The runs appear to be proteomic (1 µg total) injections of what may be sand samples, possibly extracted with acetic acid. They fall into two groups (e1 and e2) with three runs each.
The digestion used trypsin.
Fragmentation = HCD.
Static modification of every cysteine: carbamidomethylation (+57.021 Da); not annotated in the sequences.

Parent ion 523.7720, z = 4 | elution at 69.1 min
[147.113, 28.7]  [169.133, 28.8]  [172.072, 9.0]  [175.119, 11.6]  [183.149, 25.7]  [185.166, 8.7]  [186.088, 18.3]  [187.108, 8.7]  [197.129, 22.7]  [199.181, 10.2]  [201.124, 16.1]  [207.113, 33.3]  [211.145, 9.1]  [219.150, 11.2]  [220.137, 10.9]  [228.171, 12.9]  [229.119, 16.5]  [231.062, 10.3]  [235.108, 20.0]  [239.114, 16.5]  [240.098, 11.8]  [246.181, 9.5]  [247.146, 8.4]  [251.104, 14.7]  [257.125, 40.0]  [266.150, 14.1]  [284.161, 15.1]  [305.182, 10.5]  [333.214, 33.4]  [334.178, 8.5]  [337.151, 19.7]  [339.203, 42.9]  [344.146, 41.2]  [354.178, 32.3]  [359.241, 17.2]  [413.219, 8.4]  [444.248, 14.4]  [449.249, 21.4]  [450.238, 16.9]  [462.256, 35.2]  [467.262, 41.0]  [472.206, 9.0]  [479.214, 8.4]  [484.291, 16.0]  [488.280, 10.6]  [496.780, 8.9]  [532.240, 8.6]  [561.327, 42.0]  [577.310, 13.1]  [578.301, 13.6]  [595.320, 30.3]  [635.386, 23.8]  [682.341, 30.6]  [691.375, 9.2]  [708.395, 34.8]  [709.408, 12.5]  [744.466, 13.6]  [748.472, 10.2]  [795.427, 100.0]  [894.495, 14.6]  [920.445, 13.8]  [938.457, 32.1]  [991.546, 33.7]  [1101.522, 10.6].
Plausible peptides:
#1 QQPLQLDDYPVSFVESVK: 99%
Elemental formula: C95H146N22O31 | Cleavages seen: 13 of 17 | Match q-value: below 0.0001 | Stretches of unproven order: L6-D8, S12-F13
Peaks accounted for: 147.113 y1, 169.133 PV-CO internal, 183.149 PL-CO internal, 187.108 VS internal, 197.129 PV internal, 201.124 LD-CO internal, 207.113 SF-CO internal, 211.145 PL internal, 219.150 FV-CO internal, 228.171 y2-H2O, 229.119 LD internal, 231.062 DD internal, 235.108 SF internal, 239.114 b2-H2O, 240.098 b2-NH3, 246.181 y2, 247.146 FV internal, 257.125 b2, 266.150 PVS-H2O internal, 284.161 PVS internal, 333.214 y3, 334.178 VSF internal, 337.151 b3-NH3, 339.203 QPL internal, 344.146 LDD internal, 354.178 b3, 444.248 y4-H2O, 449.249 b4-H2O, 450.238 b4-NH3, 462.256 y4, 467.262 b4, 472.206 QLDD internal, 561.327 y5, 577.310 b5-H2O, 595.320 b5, 682.341 PLQLDD internal, 691.375 b6-NH3, 795.427 y7, 894.495 y8, 920.445 b8-H2O, 938.457 b8, 991.546 y9, 1101.522 b9